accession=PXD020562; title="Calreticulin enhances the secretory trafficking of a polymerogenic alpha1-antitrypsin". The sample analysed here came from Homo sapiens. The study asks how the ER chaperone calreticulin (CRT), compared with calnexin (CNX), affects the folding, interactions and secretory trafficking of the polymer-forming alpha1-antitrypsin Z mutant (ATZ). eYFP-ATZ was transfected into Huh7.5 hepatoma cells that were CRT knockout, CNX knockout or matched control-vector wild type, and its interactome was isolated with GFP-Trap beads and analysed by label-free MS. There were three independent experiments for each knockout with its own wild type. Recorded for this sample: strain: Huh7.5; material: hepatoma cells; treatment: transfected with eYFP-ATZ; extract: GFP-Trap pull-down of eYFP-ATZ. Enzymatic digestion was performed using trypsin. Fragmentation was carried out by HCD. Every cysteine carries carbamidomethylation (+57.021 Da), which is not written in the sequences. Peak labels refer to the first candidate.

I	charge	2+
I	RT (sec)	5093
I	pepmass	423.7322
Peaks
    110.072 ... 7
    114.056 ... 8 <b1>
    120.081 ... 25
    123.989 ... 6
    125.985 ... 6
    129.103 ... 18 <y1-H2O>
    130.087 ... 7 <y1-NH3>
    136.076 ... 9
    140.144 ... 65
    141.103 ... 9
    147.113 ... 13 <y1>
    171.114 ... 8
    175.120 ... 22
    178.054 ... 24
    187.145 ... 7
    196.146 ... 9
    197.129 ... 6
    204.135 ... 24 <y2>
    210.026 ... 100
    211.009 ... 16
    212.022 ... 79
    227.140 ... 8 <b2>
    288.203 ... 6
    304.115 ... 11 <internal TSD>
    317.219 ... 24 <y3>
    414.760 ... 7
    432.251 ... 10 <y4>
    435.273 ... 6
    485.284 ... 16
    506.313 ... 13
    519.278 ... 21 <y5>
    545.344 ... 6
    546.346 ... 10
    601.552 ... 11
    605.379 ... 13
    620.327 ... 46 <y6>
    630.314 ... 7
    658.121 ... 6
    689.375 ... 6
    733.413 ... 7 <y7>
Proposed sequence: [+42.0106]-ALTSDLGK
Assignment confidence: firm, 99%
Other contenders: n/a
Modified residues: acetylation on the N-terminus
Cleavages seen: 7 of 7
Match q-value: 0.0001
Protein match: Sulfotransferase 1C2 (SULT1C2, O00338)
Neutral mass: 845.450 Da